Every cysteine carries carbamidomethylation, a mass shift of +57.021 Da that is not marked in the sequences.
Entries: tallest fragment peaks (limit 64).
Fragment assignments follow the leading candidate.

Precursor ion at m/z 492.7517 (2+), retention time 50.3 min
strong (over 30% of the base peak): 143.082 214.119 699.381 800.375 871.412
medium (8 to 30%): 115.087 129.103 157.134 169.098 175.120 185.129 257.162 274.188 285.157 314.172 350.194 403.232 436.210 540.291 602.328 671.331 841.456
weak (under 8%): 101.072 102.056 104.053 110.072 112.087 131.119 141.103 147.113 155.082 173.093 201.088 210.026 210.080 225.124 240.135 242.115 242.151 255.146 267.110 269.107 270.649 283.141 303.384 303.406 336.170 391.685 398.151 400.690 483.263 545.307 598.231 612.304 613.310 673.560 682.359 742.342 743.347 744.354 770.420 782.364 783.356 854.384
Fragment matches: 102.06 is imm E | 104.05 is imm M | 110.07 is imm H | 112.09 is imm R-NH3 | 157.13 is a2 | 173.09 is internal AE-CO | 175.12 is y1 | 185.13 is b2 | 201.09 is internal AE | 257.16 is y2-NH3 | 267.11 is internal HE | 269.11 is internal MH | 270.65 is y4++ | 274.19 is y2 | 314.17 is b3 | 336.17 is y5++ | 391.69 is y6-H2O++ | 398.15 is internal EMH | 400.69 is y6++ | 403.23 is y3 | 436.21 is y7++ | 540.29 is y4 | 671.33 is y5 | 782.36 is y6-H2O | 800.38 is y6 | 854.38 is y7-NH3 | 871.41 is y7
Best hit: IAEMHEVR
ID confidence: 99%
Molecular formula: C41H69N13O13S | Theoretical neutral mass: 983.4859 Da | Mass error: +3.0 ppm | Matched intensity: 43% | Bond coverage: 7 of 7 | Neutral mass: 983.489 Da

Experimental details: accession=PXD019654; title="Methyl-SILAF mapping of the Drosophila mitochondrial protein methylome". Organism of origin: Drosophila melanogaster. The digestion used trypsin. The experiment used HCD for fragmentation.